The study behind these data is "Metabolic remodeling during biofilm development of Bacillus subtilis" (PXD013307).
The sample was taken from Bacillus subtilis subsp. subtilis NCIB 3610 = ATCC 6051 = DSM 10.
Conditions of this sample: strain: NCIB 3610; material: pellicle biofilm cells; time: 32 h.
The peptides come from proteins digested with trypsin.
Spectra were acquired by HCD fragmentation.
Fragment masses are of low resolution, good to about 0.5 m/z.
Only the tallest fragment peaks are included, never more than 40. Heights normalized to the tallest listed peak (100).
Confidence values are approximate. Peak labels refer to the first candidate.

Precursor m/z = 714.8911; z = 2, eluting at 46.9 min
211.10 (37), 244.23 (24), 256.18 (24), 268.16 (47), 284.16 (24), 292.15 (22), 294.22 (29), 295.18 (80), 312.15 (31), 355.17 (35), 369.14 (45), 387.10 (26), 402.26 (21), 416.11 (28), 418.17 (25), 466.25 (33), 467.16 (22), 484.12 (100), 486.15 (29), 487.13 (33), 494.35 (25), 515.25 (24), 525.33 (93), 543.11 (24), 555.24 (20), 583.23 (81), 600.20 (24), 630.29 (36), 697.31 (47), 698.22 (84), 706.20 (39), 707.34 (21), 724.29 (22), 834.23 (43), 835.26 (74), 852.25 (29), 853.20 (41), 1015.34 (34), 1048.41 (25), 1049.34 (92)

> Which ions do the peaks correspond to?
244.23 [y2] | 268.16 [b3] | 284.16 [y3-NH3] | 402.26 [y4] | 600.20 [y6-H2O] | 630.29 [y12++] | 706.20 [precursor-H2O++] | 724.29 [b7] | 852.25 [y8] | 1048.41 [y10]

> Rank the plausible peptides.
1. AVPLPVFSTDTGPK (confident)

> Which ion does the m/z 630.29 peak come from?
The peak at m/z 630.29 is the ion y12++, which here means the last 12 residues (PLPVFSTDTGPK), charge 2+.

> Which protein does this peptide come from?
Probable polysaccharide deacetylase PdaB (pdaB, P50865), residues 34 to 47.